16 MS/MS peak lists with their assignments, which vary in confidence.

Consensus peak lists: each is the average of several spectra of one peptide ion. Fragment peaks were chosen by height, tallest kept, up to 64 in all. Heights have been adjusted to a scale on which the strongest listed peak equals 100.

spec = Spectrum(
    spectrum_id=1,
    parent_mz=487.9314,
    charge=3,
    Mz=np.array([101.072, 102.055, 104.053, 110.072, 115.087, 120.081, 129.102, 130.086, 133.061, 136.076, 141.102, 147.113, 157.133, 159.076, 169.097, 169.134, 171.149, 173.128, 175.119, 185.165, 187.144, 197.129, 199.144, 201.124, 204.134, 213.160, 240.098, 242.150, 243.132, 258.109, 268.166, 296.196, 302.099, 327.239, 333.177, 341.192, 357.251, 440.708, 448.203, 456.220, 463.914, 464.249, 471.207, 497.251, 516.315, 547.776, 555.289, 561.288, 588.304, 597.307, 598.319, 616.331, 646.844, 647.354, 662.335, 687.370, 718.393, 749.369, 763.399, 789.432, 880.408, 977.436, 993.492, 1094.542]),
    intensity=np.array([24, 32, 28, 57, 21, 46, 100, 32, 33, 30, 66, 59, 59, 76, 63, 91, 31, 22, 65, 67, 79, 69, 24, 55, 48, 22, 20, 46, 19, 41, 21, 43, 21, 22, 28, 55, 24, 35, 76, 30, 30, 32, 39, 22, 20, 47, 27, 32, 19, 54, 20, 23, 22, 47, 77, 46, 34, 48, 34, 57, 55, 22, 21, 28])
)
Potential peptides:
1) KTIASN(+0.98)AITIN(+0.98)GEK [99%]
Matched intensity: 22%
Explained peaks:
* 129.102 = y1-H2O
* 662.335 = y6
* 448.203 = y4
* 147.113 = y1
* 687.370 = b7
* 242.150 = b5-H2O^2+
* 561.288 = y5
* 130.086 = y1-NH3
* 102.055 = E immonium
* 333.177 = y3
* 616.331 = b6
* 598.319 = b6-H2O

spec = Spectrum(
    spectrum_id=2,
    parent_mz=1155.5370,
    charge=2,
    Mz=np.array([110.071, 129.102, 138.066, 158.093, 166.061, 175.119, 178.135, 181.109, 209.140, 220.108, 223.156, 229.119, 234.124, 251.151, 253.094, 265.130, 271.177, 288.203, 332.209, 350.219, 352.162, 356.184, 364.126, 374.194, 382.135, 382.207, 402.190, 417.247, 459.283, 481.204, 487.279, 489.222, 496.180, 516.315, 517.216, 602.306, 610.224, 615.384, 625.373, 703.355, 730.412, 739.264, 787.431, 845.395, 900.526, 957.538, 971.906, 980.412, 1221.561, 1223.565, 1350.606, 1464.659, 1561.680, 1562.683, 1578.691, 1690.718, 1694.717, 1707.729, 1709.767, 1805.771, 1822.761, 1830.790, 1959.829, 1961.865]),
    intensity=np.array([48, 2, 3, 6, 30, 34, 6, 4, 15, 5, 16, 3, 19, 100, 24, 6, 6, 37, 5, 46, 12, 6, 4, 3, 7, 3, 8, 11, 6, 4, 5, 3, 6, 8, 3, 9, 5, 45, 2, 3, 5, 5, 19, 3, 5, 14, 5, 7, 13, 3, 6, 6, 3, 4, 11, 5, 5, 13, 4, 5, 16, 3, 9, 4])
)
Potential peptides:
1) LHVHDENNEC(+162.05)GIGDVVEIR [99%]
Matched intensity: 66%
Explained peaks:
* 251.151 = b2
* 110.071 = H immonium
* 350.219 = b3
* 615.384 = y5
* 288.203 = y2
* 175.119 = y1
* 253.094 = int(HD)
* 787.431 = y7
* 223.156 = a2
* 957.538 = y9
* 352.162 = int(VHD)
* 417.247 = y3
* 602.306 = b5
* 516.315 = y4
* 382.135 = int(HDE)
* 496.180 = int(HDEN)
* 271.177 = y2-NH3
* 459.283 = a4
* 158.093 = y1-NH3
* 332.209 = b3-H2O
* 487.279 = b4
* 730.412 = y6
* 364.126 = int(HDE-H2O)
* 481.204 = int(VHDE)
* 489.222 = int(HVHD)
* 374.194 = int(HVH)
* 845.395 = b7
* 229.119 = int(VE)

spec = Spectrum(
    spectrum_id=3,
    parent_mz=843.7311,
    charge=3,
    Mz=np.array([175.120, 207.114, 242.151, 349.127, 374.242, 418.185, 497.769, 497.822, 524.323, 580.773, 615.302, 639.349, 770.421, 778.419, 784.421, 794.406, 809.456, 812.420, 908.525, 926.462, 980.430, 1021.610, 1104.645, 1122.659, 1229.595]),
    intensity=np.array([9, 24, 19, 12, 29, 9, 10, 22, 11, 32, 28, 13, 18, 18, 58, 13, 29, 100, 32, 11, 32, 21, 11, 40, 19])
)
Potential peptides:
1) KGGPLADGIVIT(+79.97)PSH(+79.97)NPPEDGGIK [70%]
2) KGGPLADGIVITPS(+79.97)H(+79.97)NPPEDGGIK [20%]
Positional isomers that this scan does not fully resolve.
Explained peaks (top candidate):
* 812.420 = y8
* 908.525 = b10
* 809.456 = b9
* 374.242 = y4
* 1021.610 = b11
* 794.406 = y8-H2O
* 639.349 = b7
* 926.462 = y9
* 1104.645 = b12-H3PO4
* 524.323 = b6

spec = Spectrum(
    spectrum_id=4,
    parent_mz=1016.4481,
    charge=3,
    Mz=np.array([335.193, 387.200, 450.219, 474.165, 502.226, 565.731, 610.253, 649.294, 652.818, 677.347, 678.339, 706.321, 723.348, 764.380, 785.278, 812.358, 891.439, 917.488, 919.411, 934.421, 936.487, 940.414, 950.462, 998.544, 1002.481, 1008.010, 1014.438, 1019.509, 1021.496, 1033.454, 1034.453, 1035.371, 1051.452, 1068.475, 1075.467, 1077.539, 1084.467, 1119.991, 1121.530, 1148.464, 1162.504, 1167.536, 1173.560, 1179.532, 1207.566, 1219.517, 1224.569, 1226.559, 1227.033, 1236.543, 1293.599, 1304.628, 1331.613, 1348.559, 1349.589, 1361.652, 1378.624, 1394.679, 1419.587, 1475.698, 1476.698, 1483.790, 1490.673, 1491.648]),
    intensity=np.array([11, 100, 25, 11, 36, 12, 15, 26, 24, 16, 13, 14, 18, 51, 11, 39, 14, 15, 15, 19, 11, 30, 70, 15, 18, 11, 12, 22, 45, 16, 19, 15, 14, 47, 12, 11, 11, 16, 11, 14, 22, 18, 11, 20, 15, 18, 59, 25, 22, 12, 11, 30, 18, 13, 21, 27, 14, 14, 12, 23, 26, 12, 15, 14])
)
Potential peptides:
1) LFSFN(+0.98)NPAGAC(+57.02)PTC(+57.02)DGLGVQQYFDPDR [65%]
2) LFSFNN(+0.98)PAGAC(+57.02)PTC(+57.02)DGLGVQQYFDPDR [30%]
Positional isomers that this scan does not fully resolve.
Explained peaks (top candidate):
* 387.200 = y3
* 1224.569 = y10
* 1068.475 = y8
* 812.358 = y6
* 502.226 = y4
* 940.414 = y7
* 649.294 = y5
* 1162.504 = y21^2+
* 934.421 = y16^2+
* 1002.481 = b10-H2O
* 1167.536 = y9
* 1219.517 = y22^2+
* 1394.679 = y12
* 1051.452 = y8-NH3
* 706.321 = b6-H2O
* 1378.624 = b13
* 1014.438 = y17^2+
* 474.165 = int(PTC(+57.02)D)

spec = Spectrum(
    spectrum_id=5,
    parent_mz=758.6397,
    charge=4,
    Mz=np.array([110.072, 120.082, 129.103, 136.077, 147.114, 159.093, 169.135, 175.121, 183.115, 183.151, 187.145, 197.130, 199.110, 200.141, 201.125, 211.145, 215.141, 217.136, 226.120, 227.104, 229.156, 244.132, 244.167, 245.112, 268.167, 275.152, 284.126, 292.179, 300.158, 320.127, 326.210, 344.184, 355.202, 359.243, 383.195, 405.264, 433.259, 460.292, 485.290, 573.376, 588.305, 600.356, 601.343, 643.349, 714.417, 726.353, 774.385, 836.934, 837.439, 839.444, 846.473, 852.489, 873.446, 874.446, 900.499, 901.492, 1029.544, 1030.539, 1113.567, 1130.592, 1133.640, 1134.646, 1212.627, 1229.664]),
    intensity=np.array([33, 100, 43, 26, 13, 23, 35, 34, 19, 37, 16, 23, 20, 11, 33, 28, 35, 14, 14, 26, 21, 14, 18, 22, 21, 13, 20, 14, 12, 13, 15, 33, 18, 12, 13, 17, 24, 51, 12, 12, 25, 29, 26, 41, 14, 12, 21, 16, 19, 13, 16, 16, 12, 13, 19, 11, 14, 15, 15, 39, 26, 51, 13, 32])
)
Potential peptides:
1) LDLQN(+0.98)GRIDSVFGDTAVVTEWLKDNPK [90%]
Matched intensity: 33%
Explained peaks:
* 120.082 = F immonium
* 129.103 = y1-H2O
* 1130.592 = y9
* 201.125 = a2
* 1229.664 = y10
* 601.343 = y5
* 159.093 = W immonium
* 900.499 = y7
* 837.439 = y15^2+ isotope
* 244.167 = y2
* 836.934 = y15^2+
* 1030.539 = y8 isotope
* 1113.567 = b10
* 714.417 = y6
* 1029.544 = y8
* 147.114 = y1
* 320.127 = int(FGD)
* 1212.627 = b11
* 901.492 = y7 isotope

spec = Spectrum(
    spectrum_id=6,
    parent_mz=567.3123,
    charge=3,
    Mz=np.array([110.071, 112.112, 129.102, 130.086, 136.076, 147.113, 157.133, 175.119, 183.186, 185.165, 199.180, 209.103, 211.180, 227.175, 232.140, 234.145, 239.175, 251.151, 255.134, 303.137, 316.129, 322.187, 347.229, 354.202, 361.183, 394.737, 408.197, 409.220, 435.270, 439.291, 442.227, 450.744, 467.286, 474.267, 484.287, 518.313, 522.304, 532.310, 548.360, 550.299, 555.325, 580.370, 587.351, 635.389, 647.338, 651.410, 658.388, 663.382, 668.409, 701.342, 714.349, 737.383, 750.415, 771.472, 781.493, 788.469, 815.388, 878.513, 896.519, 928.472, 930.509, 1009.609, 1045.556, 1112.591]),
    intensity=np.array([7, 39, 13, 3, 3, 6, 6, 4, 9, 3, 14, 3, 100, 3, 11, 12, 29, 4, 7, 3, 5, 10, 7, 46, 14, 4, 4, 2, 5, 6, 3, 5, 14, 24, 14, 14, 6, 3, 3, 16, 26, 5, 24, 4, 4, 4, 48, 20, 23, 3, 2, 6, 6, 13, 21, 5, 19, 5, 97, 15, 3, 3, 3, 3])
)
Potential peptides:
1) LKGN(+0.98)TGEN(+0.98)LLALLEGR [99%]
Matched intensity: 17%
Explained peaks:
* 658.388 = y6
* 474.267 = y4
* 587.351 = y5
* 361.183 = y3
* 771.472 = y7
* 232.140 = y2
* 175.119 = y1
* 701.342 = b7

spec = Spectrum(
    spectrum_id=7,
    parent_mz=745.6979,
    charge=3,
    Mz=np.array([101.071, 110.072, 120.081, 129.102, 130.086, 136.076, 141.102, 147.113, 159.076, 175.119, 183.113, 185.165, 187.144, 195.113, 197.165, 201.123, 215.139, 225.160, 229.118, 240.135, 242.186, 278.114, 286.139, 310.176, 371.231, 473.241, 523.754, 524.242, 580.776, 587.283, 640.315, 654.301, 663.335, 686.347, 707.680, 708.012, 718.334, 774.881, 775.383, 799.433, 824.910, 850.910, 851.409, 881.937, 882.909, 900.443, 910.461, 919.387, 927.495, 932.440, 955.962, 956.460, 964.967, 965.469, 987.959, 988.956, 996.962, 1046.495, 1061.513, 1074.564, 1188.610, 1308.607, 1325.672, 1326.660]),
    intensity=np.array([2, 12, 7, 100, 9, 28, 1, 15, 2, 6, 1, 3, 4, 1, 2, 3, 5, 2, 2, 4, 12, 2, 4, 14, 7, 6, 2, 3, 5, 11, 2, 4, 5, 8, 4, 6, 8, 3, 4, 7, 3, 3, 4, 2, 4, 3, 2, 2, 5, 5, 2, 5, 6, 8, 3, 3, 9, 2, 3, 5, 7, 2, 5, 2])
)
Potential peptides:
1) LKEVM(+15.99)EYHN(+0.98)FQLVNYYK [99%]
Matched intensity: 69%
Explained peaks:
* 129.102 = y1-H2O
* 136.076 = Y immonium
* 147.113 = y1
* 310.176 = y2
* 242.186 = b2
* 110.072 = H immonium
* 587.283 = y4
* 130.086 = y1-NH3
* 686.347 = y5
* 120.081 = F immonium
* 799.433 = y6
* 371.231 = b3
* 473.241 = y3
* 708.012 = y16^3+
* 1074.564 = y8
* 927.495 = y7
* 775.383 = b12^2+
* 988.956 = y15-NH3^2+
* 201.123 = int(EV-CO)
* 824.910 = b13^2+
* 1061.513 = y16^2+
* 1326.660 = y10
* 101.071 = Q immonium
* 881.937 = b14^2+
* 225.160 = b2-NH3
* 910.461 = y7-NH3
* 523.754 = b8^2+
* 1046.495 = b8
* 229.118 = int(EV)
* 1308.607 = b10
* 278.114 = int(NY)

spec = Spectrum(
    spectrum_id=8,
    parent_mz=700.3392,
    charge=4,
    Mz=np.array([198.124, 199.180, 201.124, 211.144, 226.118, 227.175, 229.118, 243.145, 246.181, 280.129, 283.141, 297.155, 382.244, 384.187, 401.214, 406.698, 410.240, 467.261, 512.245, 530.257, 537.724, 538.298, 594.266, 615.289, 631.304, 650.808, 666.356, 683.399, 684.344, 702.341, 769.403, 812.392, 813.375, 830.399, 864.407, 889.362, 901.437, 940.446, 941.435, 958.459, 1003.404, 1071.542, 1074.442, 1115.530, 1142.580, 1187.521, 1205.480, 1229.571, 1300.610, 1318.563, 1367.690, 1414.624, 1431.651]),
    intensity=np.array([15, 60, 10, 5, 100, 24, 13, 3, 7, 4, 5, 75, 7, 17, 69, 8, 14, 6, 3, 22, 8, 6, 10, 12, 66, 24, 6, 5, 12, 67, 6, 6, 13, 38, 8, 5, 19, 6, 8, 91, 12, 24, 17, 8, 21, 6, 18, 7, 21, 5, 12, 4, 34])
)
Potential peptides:
1) LLGSFNHGSMANAMPQALGAQATEPER [99%]
Matched intensity: 86%
Explained peaks:
* 226.118 = int(PQ)
* 958.459 = y9
* 297.155 = int(PQA)
* 401.214 = y3
* 702.341 = y6
* 631.304 = y5
* 199.180 = a2
* 830.399 = y7
* 1431.651 = b14
* 227.175 = b2
* 650.808 = b13^2+
* 1071.542 = y10
* 530.257 = y4
* 1142.580 = y11
* 1300.610 = b13
* 901.437 = y8
* 384.187 = y3-NH3
* 198.124 = int(PQ-CO)
* 410.240 = int(PQAL)
* 813.375 = y7-NH3
* 615.289 = b12^2+
* 684.344 = y13^2+
* 1367.690 = y13
* 406.698 = y7-H2O^2+
* 1115.530 = b11
* 941.435 = y9-NH3
* 864.407 = b17^2+
* 1229.571 = b12
* 812.392 = y7-H2O
* 467.261 = int(PQALG)
* 538.298 = int(PQALGA)
* 769.403 = b7
* 940.446 = y9-H2O
* 1414.624 = b14-NH3
* 512.245 = y4-H2O

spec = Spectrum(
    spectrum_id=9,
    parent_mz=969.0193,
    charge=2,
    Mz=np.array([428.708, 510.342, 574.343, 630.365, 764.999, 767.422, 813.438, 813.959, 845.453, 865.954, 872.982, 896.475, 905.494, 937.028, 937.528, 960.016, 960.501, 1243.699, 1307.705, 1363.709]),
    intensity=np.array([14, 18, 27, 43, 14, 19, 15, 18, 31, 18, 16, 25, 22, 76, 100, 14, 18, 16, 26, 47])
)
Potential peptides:
1) KLGM(+15.99)KPGEAIEHPWVTK [90%]
Matched intensity: 80%
Explained peaks:
* 937.528 = precursor-CH4SO^2+ isotope
* 937.028 = precursor-CH4SO^2+
* 1363.709 = y12
* 630.365 = y5
* 845.453 = b15^2+
* 574.343 = b5
* 1307.705 = b12
* 896.475 = y7
* 767.422 = y6
* 510.342 = b5-CH4SO
* 960.501 = precursor-NH3^2+
* 1243.699 = b12-CH4SO
* 960.016 = precursor-H2O^2+

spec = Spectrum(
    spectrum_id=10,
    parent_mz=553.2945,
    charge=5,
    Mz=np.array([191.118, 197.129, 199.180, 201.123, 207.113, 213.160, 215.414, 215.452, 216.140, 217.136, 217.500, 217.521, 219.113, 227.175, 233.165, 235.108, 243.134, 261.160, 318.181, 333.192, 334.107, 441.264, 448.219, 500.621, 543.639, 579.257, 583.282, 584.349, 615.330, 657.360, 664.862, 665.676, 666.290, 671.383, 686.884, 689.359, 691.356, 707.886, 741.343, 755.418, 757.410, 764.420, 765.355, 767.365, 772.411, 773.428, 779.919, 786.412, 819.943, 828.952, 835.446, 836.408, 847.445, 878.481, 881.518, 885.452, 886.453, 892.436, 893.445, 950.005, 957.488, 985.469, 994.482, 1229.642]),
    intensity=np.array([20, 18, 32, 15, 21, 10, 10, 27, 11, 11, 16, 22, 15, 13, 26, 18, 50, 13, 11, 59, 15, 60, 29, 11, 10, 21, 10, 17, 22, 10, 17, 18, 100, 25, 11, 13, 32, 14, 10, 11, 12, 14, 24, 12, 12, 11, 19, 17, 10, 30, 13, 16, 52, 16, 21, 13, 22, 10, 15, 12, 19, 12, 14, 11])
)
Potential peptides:
1) LEPSKPLAHDEKPITIEVVSMDWK [90%]
Matched intensity: 39%
Explained peaks:
* 666.290 = y5
* 441.264 = int(IEVV)
* 333.192 = y2
* 243.134 = b2
* 691.356 = precursor^4+
* 828.952 = b15^2+
* 448.219 = y3
* 765.355 = y6
* 886.453 = y15-H2O^2+
* 579.257 = y4
* 334.107 = int(SMD)
* 764.420 = y13-H2O^2+
* 950.005 = b17^2+
* 772.411 = b21^3+
* 773.428 = y13^2+
* 819.943 = b15-H2O^2+

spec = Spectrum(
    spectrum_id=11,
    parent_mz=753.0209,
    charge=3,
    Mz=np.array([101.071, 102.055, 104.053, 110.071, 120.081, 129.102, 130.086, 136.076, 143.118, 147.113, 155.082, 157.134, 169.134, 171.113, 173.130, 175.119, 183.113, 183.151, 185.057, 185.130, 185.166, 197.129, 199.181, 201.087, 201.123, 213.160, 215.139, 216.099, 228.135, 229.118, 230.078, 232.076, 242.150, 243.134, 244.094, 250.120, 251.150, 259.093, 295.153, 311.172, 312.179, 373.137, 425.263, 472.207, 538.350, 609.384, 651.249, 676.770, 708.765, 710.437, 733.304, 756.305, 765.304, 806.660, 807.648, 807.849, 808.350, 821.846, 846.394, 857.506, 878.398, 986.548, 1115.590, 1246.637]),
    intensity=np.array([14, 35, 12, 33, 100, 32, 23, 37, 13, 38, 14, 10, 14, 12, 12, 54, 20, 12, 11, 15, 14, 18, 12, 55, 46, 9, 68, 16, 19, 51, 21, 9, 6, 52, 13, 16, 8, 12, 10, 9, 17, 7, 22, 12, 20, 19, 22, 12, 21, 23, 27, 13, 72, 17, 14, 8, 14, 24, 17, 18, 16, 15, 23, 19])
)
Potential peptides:
1) LELN(+0.98)YDN(+0.98)FMEEFTAILHR [99%]
Matched intensity: 40%
Explained peaks:
* 120.081 = F immonium
* 215.139 = a2
* 175.119 = y1
* 243.134 = b2
* 136.076 = Y immonium
* 102.055 = E immonium
* 110.071 = H immonium
* 710.437 = y6
* 1115.590 = y9
* 425.263 = y3
* 538.350 = y4
* 1246.637 = y10
* 609.384 = y5
* 857.506 = y7
* 312.179 = y2
* 986.548 = y8
* 104.053 = M immonium
* 295.153 = y2-NH3

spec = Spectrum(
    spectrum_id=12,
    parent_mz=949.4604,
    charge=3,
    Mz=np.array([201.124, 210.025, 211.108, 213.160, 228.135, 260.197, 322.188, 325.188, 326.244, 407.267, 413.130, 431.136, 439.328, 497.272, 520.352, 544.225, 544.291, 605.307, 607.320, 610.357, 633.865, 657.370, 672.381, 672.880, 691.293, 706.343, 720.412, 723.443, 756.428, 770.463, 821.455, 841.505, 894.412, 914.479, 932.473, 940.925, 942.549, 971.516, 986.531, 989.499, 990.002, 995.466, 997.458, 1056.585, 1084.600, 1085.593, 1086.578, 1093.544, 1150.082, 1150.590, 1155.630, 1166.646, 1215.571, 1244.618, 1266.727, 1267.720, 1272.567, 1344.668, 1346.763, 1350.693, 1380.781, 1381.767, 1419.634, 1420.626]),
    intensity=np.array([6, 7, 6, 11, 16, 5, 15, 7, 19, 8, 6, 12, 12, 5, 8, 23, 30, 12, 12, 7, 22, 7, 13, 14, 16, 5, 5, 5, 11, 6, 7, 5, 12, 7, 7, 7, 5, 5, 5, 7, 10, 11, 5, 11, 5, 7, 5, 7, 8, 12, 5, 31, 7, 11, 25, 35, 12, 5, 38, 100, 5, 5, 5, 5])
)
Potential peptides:
1) KVLIEATSN(+0.98)QVN(+0.98)QFGGYTGMTPADFR [90%]
Matched intensity: 16%
Explained peaks:
* 1166.646 = b11-H2O
* 322.188 = y2
* 894.412 = y8
* 605.307 = y5
* 1272.567 = y12
* 995.466 = y9
* 1215.571 = y11
* 1085.593 = b10
* 706.343 = y6
* 1420.626 = y13 isotope
* 1419.634 = y13
* 1086.578 = b10 isotope

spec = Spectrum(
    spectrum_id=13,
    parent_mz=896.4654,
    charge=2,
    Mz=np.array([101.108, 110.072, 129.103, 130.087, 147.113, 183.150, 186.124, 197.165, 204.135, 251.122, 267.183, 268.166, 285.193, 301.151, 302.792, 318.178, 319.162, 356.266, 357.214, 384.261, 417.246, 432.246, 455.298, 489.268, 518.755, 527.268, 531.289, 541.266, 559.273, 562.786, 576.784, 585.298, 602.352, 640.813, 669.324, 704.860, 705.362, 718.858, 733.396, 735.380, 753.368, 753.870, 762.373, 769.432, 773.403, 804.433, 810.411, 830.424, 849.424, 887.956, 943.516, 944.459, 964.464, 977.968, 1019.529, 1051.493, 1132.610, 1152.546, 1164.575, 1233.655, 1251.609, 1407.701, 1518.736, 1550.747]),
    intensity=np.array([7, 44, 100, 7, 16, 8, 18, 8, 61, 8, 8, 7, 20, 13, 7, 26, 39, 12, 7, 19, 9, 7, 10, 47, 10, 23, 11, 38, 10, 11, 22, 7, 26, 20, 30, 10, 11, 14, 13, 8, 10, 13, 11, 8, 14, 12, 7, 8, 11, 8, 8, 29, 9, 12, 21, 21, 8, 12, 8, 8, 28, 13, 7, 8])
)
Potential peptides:
1) KIDSDTLGLNGFNVNGK [99%]
Matched intensity: 40%
Explained peaks:
* 129.103 = y1-H2O
* 204.135 = y2
* 541.266 = b5-H2O
* 318.178 = y3
* 1019.529 = y10
* 186.124 = y2-H2O
* 147.113 = y1
* 773.403 = b7
* 301.151 = y3-NH3
* 849.424 = y8
* 531.289 = y5
* 559.273 = b5
* 417.246 = y4
* 830.424 = b8
* 887.956 = precursor-NH3^2+
* 1550.747 = y15
* 735.380 = y7
* 1233.655 = y12
* 943.516 = b9
* 1132.610 = y11
* 357.214 = b3
* 130.087 = y1-NH3
* 101.108 = a1

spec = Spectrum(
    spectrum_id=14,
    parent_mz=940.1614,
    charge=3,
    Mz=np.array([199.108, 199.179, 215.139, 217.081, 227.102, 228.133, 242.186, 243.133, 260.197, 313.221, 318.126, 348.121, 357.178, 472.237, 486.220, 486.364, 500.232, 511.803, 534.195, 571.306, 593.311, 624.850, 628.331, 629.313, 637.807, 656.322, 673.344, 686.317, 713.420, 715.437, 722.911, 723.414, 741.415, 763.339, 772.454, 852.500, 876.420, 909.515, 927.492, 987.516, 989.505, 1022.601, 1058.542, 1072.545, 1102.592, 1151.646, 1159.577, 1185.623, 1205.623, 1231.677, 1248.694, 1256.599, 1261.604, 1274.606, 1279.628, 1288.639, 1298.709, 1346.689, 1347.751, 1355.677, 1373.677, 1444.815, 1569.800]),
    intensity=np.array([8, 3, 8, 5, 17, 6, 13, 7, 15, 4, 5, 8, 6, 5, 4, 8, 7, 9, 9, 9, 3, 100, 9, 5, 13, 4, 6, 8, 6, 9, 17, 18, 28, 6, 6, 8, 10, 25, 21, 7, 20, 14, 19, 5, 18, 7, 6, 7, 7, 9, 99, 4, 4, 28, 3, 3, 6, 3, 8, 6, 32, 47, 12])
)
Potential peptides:
1) LKAEEGIWMTDVPVPELGHN(+0.98)DLLIK [99%]
Matched intensity: 33%
Explained peaks:
* 1373.677 = b12
* 741.415 = b7
* 1274.606 = b11
* 927.492 = b8
* 1058.542 = b9
* 723.414 = y13^2+
* 260.197 = y2
* 242.186 = b2
* 637.807 = b11^2+
* 1569.800 = b14
* 534.195 = int(WMTD)
* 571.306 = b5
* 1231.677 = y11-H2O
* 628.331 = b6
* 486.364 = y4
* 348.121 = int(MTD)
* 1355.677 = b12-H2O
* 713.420 = a7
* 1159.577 = b10
* 1256.599 = b11-H2O
* 313.221 = b3

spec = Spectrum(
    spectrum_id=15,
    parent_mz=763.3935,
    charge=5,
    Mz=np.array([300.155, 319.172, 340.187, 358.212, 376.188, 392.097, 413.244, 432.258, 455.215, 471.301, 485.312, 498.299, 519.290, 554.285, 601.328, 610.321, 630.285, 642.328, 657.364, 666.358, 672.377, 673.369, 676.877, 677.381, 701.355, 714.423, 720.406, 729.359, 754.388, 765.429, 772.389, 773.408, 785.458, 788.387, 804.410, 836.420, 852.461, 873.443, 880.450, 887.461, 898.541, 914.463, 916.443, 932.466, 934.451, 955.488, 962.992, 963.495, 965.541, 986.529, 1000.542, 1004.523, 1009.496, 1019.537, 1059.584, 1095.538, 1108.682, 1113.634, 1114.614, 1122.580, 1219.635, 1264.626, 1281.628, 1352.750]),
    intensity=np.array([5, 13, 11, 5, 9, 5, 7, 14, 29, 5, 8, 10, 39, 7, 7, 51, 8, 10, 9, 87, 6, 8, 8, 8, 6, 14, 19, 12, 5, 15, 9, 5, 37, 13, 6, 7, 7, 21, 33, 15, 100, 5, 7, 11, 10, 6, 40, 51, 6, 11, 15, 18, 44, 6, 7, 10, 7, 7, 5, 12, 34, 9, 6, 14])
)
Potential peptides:
1) LAEIYSEAGLPDGVFNVLPGVGAETGQYLTEHPGIAK [90%]
Matched intensity: 17%
Explained peaks:
* 963.495 = y19^2+ isotope
* 962.992 = y19^2+
* 788.387 = b7-H2O
* 642.328 = y19^3+
* 934.451 = b9
* 772.389 = y14^2+
* 485.312 = y5
* 836.420 = y16^2+
* 852.461 = y8
* 916.443 = b9-H2O
* 1019.537 = y20^2+
* 965.541 = y9
* 914.463 = y18^2+

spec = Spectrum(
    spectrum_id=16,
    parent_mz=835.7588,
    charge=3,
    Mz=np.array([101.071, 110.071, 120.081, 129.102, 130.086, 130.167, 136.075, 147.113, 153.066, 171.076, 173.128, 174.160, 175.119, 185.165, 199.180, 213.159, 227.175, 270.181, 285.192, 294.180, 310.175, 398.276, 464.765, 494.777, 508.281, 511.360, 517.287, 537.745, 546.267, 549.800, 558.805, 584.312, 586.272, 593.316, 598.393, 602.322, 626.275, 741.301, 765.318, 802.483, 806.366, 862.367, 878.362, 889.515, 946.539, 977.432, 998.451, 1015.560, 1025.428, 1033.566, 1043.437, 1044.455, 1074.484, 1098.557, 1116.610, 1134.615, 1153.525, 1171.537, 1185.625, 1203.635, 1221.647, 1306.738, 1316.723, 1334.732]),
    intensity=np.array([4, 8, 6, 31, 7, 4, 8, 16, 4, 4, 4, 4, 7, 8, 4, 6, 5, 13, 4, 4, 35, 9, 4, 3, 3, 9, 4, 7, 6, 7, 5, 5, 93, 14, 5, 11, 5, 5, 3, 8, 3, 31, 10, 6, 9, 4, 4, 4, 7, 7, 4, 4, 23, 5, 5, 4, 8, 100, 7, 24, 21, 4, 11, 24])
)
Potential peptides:
1) KGVILSGFSGSTSIPPVHDNSDYK [99%]
Matched intensity: 83%
Explained peaks:
* 1171.537 = y10
* 586.272 = y10^2+
* 310.175 = y2
* 129.102 = y1-H2O
* 1334.732 = b14
* 1203.635 = b13-H2O
* 1074.484 = y9
* 1221.647 = b13
* 147.113 = y1
* 270.181 = int(GVI)
* 602.322 = b13-H2O^2+
* 1316.723 = b14-H2O
* 878.362 = y7
* 511.360 = b5
* 946.539 = b10
* 398.276 = b4
* 802.483 = b8
* 136.075 = Y immonium
* 1153.525 = y10-H2O
* 110.071 = H immonium
* 185.165 = int(VI-CO)
* 1033.566 = b11
* 537.745 = y9^2+
* 130.086 = y1-NH3
* 120.081 = F immonium
* 546.267 = int(PPVHD)
* 889.515 = b9
* 213.159 = int(VI)
* 558.805 = b12-H2O^2+
* 227.175 = int(IL)
* 741.301 = y6
* 1116.610 = b12-H2O
* 626.275 = y5
* 598.393 = b6
* 1098.557 = b22^2+
* 1306.738 = a14
* 199.180 = int(IL-CO)
* 977.432 = y8
* 1134.615 = b12
* 285.192 = b3
* 1015.560 = b11-H2O
* 517.287 = b11^2+
* 464.765 = b10-H2O^2+
* 294.180 = int(PPV)
* 508.281 = b11-H2O^2+

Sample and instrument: Species of origin: Escherichia coli. Dissociation method: HCD.